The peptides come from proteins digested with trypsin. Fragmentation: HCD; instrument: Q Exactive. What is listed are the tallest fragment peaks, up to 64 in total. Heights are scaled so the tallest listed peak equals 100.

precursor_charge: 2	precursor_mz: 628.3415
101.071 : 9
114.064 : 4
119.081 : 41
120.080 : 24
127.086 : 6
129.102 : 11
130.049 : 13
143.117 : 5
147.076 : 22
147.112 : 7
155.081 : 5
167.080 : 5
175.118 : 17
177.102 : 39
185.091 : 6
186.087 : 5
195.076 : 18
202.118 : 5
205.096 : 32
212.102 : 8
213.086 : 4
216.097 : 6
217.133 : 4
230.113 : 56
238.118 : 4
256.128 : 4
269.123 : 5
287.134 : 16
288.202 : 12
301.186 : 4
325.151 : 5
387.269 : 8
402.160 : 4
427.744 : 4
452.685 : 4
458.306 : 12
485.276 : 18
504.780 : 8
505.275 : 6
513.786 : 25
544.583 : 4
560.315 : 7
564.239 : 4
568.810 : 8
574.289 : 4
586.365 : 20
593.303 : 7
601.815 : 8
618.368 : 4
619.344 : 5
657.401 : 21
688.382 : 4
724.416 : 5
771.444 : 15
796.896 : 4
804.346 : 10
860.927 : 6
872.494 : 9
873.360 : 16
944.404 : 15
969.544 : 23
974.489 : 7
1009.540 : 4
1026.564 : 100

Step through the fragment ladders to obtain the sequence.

Charge 2+ and m/z 628.3415 put the neutral mass of the precursor at 1254.668 Da.

y ions, from the C-terminus, starting at water plus a proton (19.018):
y1 175.118: +156.100 = R
y2 288.202: +113.084 = L/I
y3 387.269: +99.067 = V
y4 458.306: +71.037 = A
y5 586.365: +128.059 = Q
y6 657.401: +71.036 = A
y7 771.444: +114.043 = N
y8 872.494: +101.050 = T
y9 969.544: +97.050 = P
y10 1026.564: +57.020 = G
Last y ion to whole peptide (MH+): 229.11 = a gap consistent with Q + T

b ladder as read from the N-terminus, with a proton (1.007) as the base:
b2 230.113: +229.106 = a gap consistent with Q + T
b3 287.134: +57.021 = G

These steps get as far as [229.106 Da]GPTNAQAVLR, leaving the gaps open. Read L as L or I.

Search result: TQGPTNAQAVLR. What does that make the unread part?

229.106 = TQ (calculated 229.106)
Whole peptide: calculated 1254.668 Da, measured 1254.668.

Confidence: 99%
Annotation: 175.118 is y1, 288.202 is y2, 387.269 is y3, 458.306 is y4, 586.365 is y5, 657.401 is y6, 771.444 is y7, 872.494 is y8, 969.544 is y9, 485.276 is y9++, 1026.564 is y10, 513.786 is y10++, 230.113 is b2, 287.134 is b3, 427.744 is y8-H2O++, 1009.540 is y10-NH3, 504.780 is y10-H2O++, 505.275 is y10-NH3++, 568.810 is y11-H2O++, 212.102 is b2-H2O, 213.086 is b2-NH3, 269.123 is b3-H2O, 202.118 is a2, 127.086 is internal GP-CO, 155.081 is internal GP, 186.087 is internal QG, 216.097 is internal TN, 238.118 is internal GPT-H2O, 256.128 is internal GPT, 101.071 is imm(Q)